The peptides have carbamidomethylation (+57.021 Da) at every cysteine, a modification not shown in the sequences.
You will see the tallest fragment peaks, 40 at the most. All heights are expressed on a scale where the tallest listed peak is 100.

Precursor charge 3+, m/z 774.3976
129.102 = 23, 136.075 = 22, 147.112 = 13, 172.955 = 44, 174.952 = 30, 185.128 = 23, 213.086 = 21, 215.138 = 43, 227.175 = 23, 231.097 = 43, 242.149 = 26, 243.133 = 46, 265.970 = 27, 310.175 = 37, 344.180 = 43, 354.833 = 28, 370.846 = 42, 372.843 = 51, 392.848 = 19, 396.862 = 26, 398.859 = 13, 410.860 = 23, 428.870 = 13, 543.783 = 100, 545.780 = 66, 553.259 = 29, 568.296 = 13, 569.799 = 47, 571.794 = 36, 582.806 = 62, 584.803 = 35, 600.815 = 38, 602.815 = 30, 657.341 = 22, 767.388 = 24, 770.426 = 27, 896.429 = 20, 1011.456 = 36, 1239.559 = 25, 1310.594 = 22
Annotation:
147.112 y1 +K
310.175 y2 +Y
553.259 y4 +NE
767.388 y6 +TL
896.429 y7 +E
1011.456 y8 +D
1239.559 y10 +DL
1310.594 y11 +A
243.133 b2 +LE
344.180 b3 +T
770.426 b7
129.102 y1-18
568.296 b5-18
215.138 a2
136.075 immonium Y
Top candidate: LETELLAIQADLDETLNEYK [secure]
Mods: none; Calculated monoisotopic mass: 2320.1686 Da; Precursor error: +1.0 ppm; Explained intensity: 32%; Bond coverage: 11 of 19; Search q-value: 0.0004

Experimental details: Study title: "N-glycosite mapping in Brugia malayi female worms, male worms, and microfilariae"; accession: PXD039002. The material is from Brugia malayi. Enzymatic digestion was performed using trypsin. Spectra were acquired by HCD fragmentation; the instrument was Q Exactive.